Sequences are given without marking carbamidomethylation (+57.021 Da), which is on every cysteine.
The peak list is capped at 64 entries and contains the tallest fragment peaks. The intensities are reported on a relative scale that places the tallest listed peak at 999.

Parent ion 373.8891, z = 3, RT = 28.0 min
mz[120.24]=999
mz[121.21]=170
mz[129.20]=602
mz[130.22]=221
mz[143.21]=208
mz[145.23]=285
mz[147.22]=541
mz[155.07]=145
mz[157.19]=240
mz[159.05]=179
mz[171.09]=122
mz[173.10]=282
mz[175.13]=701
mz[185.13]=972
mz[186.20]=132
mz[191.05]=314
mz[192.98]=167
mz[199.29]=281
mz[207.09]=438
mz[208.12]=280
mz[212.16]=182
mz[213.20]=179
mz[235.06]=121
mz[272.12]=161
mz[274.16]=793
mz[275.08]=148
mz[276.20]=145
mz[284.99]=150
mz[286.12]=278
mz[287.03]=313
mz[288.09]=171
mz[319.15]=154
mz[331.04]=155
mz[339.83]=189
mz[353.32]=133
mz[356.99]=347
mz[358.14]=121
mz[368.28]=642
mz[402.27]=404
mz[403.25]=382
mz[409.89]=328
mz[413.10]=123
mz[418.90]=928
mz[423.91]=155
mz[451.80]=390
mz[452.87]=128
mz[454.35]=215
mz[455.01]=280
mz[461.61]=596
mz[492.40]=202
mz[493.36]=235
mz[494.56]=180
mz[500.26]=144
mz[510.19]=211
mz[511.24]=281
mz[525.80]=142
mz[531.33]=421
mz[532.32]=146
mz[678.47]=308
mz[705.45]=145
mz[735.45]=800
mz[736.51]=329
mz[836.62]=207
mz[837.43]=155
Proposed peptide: VIATGFKEVR
Confidence in the match: high
Chemical formula: C51H86N14O14; Theoretical neutral mass: 1118.6448 Da; Precursor mass error: +0.6 ppm; Protein match: UDP-N-acetylglucosamine--N-acetylmuramyl-(pentapeptide) pyrophosphoryl-undecaprenol N-acetylglucosamine transferase (murG, A9VWV3); Residues: 142-151; Order taken from the database: V1-I2
What each peak is:
y(1)	175.13
y(2)	274.16
y(3)	403.25
y(4)	531.33
y(5)	678.47
y(5)++	339.83
y(6)	735.45
y(7)	836.62
y(7)++	418.90
y(8)++	454.35
b(8)++	423.91
a(2)	185.13
F immonium	120.24
y(4) M+1	532.32
y(6) M+1	736.51

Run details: Source species: Methylorubrum extorquens PA1. Sample conditions: strain: PA1; material: bacterial cells. Digest: trypsin. Mass spectrometer Orbitrap Fusion, fragmentation HCD. Fragments were measured at unit resolution, so match them within 0.5 m/z.